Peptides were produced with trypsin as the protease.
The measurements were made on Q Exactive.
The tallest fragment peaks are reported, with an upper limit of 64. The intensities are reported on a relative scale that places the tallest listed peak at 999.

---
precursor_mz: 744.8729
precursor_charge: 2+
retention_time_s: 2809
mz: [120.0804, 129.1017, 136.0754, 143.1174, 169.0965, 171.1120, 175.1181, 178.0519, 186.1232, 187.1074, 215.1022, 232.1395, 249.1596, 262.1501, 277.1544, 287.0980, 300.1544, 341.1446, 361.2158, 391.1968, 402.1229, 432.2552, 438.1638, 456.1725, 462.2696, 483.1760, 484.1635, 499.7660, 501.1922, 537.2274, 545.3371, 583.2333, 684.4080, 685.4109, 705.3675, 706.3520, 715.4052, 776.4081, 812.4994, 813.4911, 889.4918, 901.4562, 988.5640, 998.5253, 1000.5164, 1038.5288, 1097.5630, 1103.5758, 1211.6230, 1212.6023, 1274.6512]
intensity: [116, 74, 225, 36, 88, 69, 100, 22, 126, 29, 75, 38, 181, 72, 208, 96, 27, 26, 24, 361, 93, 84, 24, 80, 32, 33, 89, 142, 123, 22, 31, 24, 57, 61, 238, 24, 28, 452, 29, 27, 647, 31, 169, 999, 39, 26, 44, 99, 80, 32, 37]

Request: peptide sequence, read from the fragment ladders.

Neutral precursor mass: 1487.731 Da, from m/z 744.8729 at charge 2+.

y-ion series, C-terminus onward, starting at 19.018 (water plus a proton):
y1 175.1181: +156.1003 = R
y2 262.1501: +87.0320 = S
y3 361.2158: +99.0657 = V
y4 432.2552: +71.0394 = A
y5 545.3371: +113.0819 = L/I
y6 705.3675: +160.0304 = C(+57.02)
y7 776.4081: +71.0406 = A
y8 889.4918: +113.0837 = L/I
y9 988.5640: +99.0722 = V
y10 1103.5758: +115.0118 = D
y12 1274.6512: +171.0754 = a gap that may be G + N (this step gives no order)
The last y ion falls 214.09 short of MH+, which corresponds to a gap that may be D + V (this step gives no order)

b series (read from the N-terminus; start 1.007, a proton):
b2 215.1022: +214.0949 = a gap that may be D + V (this step gives no order)
b ion 501.1922: +286.0900 = an unread stretch

Partial sequence: <214.0949><171.0754>DVLAC[Carbamidomethyl]LAVSR. I and L are not distinguished.

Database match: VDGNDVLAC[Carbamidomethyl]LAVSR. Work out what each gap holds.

214.0949 Da is VD, whose residues add up to 214.095.
171.0754 Da is GN, whose residues add up to 171.064.
Calculated mass 1487.740 Da; observed 1487.731 Da.

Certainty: 90%
Fragment assignments:
y1+	175.12
a2+	187.11
b2+	215.10
y2+	262.15
internal DGN	287.10
y3+	361.22
internal DGND	402.12
y4+	432.26
b5-H2O+	483.18
b5-NH3+	484.16
b5+	501.19
y5+	545.34
b6-NH3+	583.23
y6+	705.37
y7+	776.41
y8+	889.49
y9+	988.56
y10+	1103.58
y12+	1274.65